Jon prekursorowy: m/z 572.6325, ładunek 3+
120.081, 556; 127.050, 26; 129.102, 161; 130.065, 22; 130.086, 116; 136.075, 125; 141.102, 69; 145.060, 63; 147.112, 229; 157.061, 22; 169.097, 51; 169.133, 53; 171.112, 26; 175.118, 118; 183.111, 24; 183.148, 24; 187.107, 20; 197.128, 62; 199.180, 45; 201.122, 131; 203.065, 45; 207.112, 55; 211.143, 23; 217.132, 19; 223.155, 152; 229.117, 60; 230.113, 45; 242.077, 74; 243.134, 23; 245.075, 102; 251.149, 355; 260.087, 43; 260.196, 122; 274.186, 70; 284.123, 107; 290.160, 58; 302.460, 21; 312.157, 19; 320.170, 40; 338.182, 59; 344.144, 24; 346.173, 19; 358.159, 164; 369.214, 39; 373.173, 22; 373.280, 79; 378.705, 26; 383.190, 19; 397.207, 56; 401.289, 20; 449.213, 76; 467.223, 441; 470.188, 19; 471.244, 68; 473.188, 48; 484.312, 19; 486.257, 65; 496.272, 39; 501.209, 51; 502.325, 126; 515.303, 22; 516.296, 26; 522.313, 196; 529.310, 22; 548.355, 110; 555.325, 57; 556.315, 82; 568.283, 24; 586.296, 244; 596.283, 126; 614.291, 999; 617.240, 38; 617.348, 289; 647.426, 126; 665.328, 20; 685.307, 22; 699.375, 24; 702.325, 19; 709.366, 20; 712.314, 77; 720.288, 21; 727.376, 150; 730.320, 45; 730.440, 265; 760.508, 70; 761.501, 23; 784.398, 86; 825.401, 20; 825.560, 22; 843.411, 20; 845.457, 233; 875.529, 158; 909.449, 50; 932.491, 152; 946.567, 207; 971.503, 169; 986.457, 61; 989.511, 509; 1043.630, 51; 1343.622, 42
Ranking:
* HLSEFLGSDLDELIK: 99%
Molecular formula: C77H122N18O26
Error: -1.2 ppm
Species: Nasonia vitripennis
Observed mass: 1714.876 Da
Marked peaks:
120.081 → immonium F
127.050 → internal GS-H2O
129.102 → y(1)-H2O
130.086 → y(1)-NH3
145.060 → internal GS
147.112 → y(1)
171.112 → internal LG
183.111 → internal LS-H2O
201.122 → internal LS
203.065 → internal SD
223.155 → a(2)
229.117 → internal DL
242.077 → internal GSD-H2O
243.134 → internal EL
245.075 → internal DE
251.149 → b(2)
260.087 → internal GSD
260.196 → y(2)
320.170 → b(3)-H2O
338.182 → b(3)
344.144 → internal DLD
358.159 → internal LDE
373.173 → internal LGSD
373.280 → y(3)
449.213 → b(4)-H2O
467.223 → b(4)
471.244 → internal LDEL
473.188 → internal DLDE
484.312 → y(4)-H2O
486.257 → y(9)-H2O 2+
502.325 → y(4)
586.296 → a(5)
596.283 → b(5)-H2O
614.291 → b(5)
617.348 → y(5)
709.366 → b(6)-H2O
727.376 → b(6)
730.440 → y(6)
784.398 → b(7)
845.457 → y(7)
932.491 → y(8)
971.503 → y(9)-H2O
986.457 → b(9)
989.511 → y(9)

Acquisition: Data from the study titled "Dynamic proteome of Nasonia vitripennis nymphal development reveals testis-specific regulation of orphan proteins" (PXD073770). Material from Nasonia vitripennis was analysed. The protease here was trypsin. Instrument of acquisition: Q Exactive HF.